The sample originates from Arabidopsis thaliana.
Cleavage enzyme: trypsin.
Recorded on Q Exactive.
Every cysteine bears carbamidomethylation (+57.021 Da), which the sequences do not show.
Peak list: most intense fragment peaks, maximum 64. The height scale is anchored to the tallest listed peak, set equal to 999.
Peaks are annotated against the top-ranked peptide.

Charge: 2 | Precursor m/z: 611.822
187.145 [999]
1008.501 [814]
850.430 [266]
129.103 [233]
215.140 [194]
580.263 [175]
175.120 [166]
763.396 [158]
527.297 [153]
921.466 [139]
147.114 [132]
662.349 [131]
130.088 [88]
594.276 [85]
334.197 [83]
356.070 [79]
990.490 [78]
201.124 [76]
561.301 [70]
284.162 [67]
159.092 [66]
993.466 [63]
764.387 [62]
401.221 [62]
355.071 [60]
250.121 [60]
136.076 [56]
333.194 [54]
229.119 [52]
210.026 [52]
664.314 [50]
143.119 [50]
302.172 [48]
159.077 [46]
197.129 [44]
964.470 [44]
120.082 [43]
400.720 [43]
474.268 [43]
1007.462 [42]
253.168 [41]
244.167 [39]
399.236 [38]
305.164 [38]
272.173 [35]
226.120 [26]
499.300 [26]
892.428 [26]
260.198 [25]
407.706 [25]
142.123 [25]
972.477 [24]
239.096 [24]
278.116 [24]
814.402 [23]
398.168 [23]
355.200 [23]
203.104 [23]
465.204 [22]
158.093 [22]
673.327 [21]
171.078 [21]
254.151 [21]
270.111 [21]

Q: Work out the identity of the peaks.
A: 175.120 is y1 +R, 272.173 is y2 +P, 474.268 is y4 +TT, 561.301 is y5 +S, 662.349 is y6 +T, 763.396 is y7 +T, 921.466 is y9 +AS, 1008.501 is y10 +S, 215.140 is b2 +TI, 302.172 is b3 +S, 158.093 is y1-NH3, 990.490 is y10-H2O, 197.129 is b2-H2O, 284.162 is b3-H2O, 355.200 is b4-H2O, 187.145 is a2, 159.077 is int(SA), 201.124 is int(IS), 203.104 is int(TT)

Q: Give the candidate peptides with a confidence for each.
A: TISASTTSTTPR (99%)